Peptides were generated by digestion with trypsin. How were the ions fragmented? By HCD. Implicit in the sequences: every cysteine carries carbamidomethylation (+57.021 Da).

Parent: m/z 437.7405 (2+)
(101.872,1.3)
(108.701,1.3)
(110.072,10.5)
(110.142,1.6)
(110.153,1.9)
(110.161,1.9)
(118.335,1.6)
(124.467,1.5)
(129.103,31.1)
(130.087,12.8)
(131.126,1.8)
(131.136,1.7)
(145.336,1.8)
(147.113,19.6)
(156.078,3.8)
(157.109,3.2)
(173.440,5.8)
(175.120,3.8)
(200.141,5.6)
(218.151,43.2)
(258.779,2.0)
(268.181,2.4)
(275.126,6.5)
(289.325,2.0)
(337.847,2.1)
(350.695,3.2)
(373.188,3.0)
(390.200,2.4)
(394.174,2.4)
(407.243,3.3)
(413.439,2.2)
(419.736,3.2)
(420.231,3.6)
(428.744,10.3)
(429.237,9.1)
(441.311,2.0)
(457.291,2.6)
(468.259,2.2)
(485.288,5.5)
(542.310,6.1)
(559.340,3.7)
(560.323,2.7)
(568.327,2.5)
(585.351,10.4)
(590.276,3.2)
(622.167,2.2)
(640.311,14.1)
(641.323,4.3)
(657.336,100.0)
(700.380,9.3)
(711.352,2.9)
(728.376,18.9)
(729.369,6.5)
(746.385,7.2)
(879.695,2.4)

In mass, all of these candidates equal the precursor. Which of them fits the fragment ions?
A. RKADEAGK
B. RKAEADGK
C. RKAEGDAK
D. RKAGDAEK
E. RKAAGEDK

Option C, RKAEGDAK. Matches among the b and y ions: 3 for A, 5 for B, 8 for C, 3 for D and 3 for E.

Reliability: 99%
Identified fragments: 129.103 y1-H2O, 130.087 y1-NH3, 147.113 y1, 200.141 y2-H2O, 218.151 y2, 268.181 b2-NH3, 390.200 y4, 428.744 precursor-H2O 2+, 429.237 precursor-NH3 2+, 457.291 a4, 468.259 b4-NH3, 485.288 b4, 542.310 b5, 590.276 y6, 640.311 b6-NH3, 657.336 b6, 700.380 y7-H2O, 711.352 b7-NH3, 728.376 b7